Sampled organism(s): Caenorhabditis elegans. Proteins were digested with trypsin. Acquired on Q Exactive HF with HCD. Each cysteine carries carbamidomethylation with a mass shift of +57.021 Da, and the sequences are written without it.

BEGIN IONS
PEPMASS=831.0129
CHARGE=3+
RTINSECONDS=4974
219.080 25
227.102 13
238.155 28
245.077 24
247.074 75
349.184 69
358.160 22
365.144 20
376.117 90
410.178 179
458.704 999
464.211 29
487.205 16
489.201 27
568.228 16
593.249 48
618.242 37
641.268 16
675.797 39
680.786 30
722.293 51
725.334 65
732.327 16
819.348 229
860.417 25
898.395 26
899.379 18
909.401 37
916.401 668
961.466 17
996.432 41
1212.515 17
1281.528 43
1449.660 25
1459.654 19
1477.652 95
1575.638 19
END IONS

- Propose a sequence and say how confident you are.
  MDELEKYSSES[Phospho]PVPPEEDSSR [strong, 95%]

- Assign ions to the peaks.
  a2 (219.080), internal-PE (227.102), internal-DE (245.077), b2 (247.074), y3 (349.184), internal-DEL (358.160), b3 (376.117), y7^2+ (410.178), y8^2+ (458.704), y4 (464.211), internal-DELE (487.205), b4 (489.201), internal-PPEED (568.228), y5 (593.249), b5 (618.242), b11-H3PO4^2+ (641.268), y6 (722.293), y7 (819.348), y8-H2O (898.395), y8-NH3 (899.379), b7 (909.401), y8 (916.401), b8 (996.432), b10 (1212.515), b11-H3PO4 (1281.528), b13-H3PO4 (1477.652), b13 (1575.638)

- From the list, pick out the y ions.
  y3, y4, y5, y6, y7 and y8.

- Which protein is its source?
  AO13 ankyrin (unc-44, Q17343), residues 5760 to 5780.